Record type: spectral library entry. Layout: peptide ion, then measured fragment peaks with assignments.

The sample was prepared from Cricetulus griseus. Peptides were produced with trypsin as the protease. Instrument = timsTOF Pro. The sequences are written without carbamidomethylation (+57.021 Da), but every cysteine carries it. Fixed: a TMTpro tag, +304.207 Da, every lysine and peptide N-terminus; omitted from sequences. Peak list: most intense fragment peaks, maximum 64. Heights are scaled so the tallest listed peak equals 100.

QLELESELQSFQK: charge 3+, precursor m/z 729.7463
102.056 = 20 "Imm-E"
110.072 = 18
120.081 = 52 "Imm-F"
124.111 = 4
136.074 = 13
161.123 = 3
185.168 = 4
195.085 = 5
202.090 = 3
251.249 = 93
253.244 = 74
257.250 = 90
259.169 = 100
263.276 = 90
265.283 = 72
303.195 = 5
305.212 = 4 "cleaved tag"
312.160 = 5
315.168 = 6
337.245 = 3
345.209 = 7
347.158 = 6
349.229 = 4
388.725 = 4
429.223 = 4
433.275 = 11 "b1"
435.281 = 4
451.320 = 24 "y1"
461.300 = 6
533.315 = 4
546.357 = 10 "b2"
561.374 = 4
579.378 = 17 "y2"
586.330 = 8
590.347 = 14
646.404 = 7
661.385 = 15
675.400 = 43 "b3"
705.368 = 4
706.395 = 8
714.388 = 9
726.451 = 9 "y3"
774.463 = 12
777.436 = 7
788.483 = 16 "b4"
813.478 = 28 "y4"
848.946 = 3
849.449 = 11
917.526 = 12 "b5"
923.535 = 16 "y5-H2O"
925.517 = 4
940.565 = 5
986.561 = 8
1004.575 = 5
1115.594 = 9 "b7-H2O"
1133.609 = 7 "b7"
1211.612 = 10
1286.566 = 4
1314.675 = 4
1441.778 = 3
1458.850 = 4
1568.823 = 13
1611.866 = 6
1638.892 = 6
Probability: 99%

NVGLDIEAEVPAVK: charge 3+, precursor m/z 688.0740
118.085 = 1
120.081 = 7
136.064 = 1
141.103 = 12
142.095 = 2
143.119 = 13
153.108 = 2
166.087 = 2
169.099 = 8
173.100 = 7
183.098 = 4
201.123 = 7
227.073 = 2
229.118 = 3
230.172 = 2
251.247 = 51
255.250 = 71
257.255 = 63
261.270 = 64
263.276 = 70
265.284 = 69
286.136 = 2
303.180 = 3
305.216 = 2 "cleaved tag"
309.172 = 6
311.154 = 2
317.168 = 3
350.743 = 1
360.247 = 2
371.191 = 2
373.188 = 2
390.292 = 2
402.232 = 3
418.294 = 3
419.260 = 8 "b1"
451.319 = 13 "y1"
465.349 = 3
490.325 = 3 "a2"
518.329 = 10 "b2"
550.389 = 11 "y2"
563.361 = 2
575.346 = 17 "b3"
621.425 = 12 "y3"
660.436 = 3
696.427 = 3
717.476 = 3
718.476 = 65 "y4"
719.387 = 3
731.500 = 1
774.466 = 2
802.457 = 3
803.459 = 100 "b5"
804.261 = 1
815.419 = 2
833.424 = 2
844.471 = 2
900.502 = 1
916.541 = 12 "b6"
928.559 = 2
1017.586 = 3
1045.565 = 9
1097.600 = 3
1103.857 = 2
1245.660 = 5 "b9"
Probability: 99%

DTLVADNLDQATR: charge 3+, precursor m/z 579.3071
110.050 = 8
112.094 = 8
154.100 = 10
175.124 = 14
195.046 = 5
202.083 = 5
215.128 = 6
231.121 = 11
233.163 = 6
239.152 = 10
253.242 = 97
255.251 = 100
259.151 = 8
259.264 = 96
263.276 = 92
265.284 = 88
271.109 = 11
279.192 = 10
281.135 = 17
285.155 = 22
287.187 = 31
309.216 = 29
315.180 = 27
317.154 = 9
323.227 = 6
333.102 = 8
337.256 = 10
363.160 = 9
365.159 = 9
369.177 = 10
371.209 = 6
397.174 = 7
399.232 = 7
418.295 = 5
419.240 = 25
425.221 = 7
458.241 = 7 "y4-NH3"
475.261 = 33 "y4"
477.273 = 6
493.303 = 13 "a2"
503.275 = 9 "b2-H2O"
521.289 = 71 "b2"
530.267 = 5
587.346 = 16
590.294 = 32 "y5"
600.273 = 13
605.336 = 7
606.377 = 25 "a3"
633.329 = 6
634.372 = 92 "b3"
677.382 = 4
685.407 = 5
700.432 = 10
704.380 = 7
705.395 = 18
713.351 = 7
733.443 = 25 "b4"
792.340 = 5
817.412 = 14 "y7"
887.459 = 5
914.416 = 5 "y8-H2O"
932.440 = 9 "y8"
1003.482 = 23 "y9"
1102.542 = 6 "y10"
Probability: 99%

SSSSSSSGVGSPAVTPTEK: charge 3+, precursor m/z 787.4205
139.087 = 4
141.102 = 31
143.122 = 6
147.077 = 5
155.102 = 4
158.084 = 3
169.098 = 29
171.115 = 3
181.097 = 5
185.090 = 5
253.244 = 78
255.253 = 89
259.264 = 92
261.272 = 85
265.285 = 100
313.148 = 11 "internal-GSPA"
317.190 = 4
319.255 = 5
361.685 = 3
391.126 = 4
417.177 = 5
440.247 = 3
451.320 = 7 "y1"
468.223 = 3
479.274 = 4 "b2"
487.235 = 3
511.294 = 4
513.264 = 6
548.304 = 4 "b3-H2O"
566.309 = 8 "b3"
580.358 = 8 "y2"
581.370 = 4
635.326 = 5 "b4-H2O"
650.359 = 4
653.340 = 4 "b4"
681.415 = 13 "y3"
740.374 = 7 "b5"
755.449 = 4
777.456 = 5
778.462 = 75 "y4"
809.411 = 6 "b6-H2O"
818.507 = 3
826.431 = 3
827.396 = 6 "b6"
861.517 = 3 "y5-H2O"
879.509 = 29 "y5"
906.430 = 4
914.436 = 6 "b7"
953.469 = 9
971.461 = 24 "b8"
1042.536 = 5 "a9"
1070.540 = 10 "b9"
1127.557 = 15 "b10"
1145.660 = 4
1150.670 = 3
1167.566 = 4
1179.544 = 5
1214.587 = 11 "b11"
1265.628 = 5
1364.658 = 7 "b13-H2O"
1382.655 = 6 "b13"
1511.855 = 18
1572.857 = 27
1574.847 = 36
Probability: 99%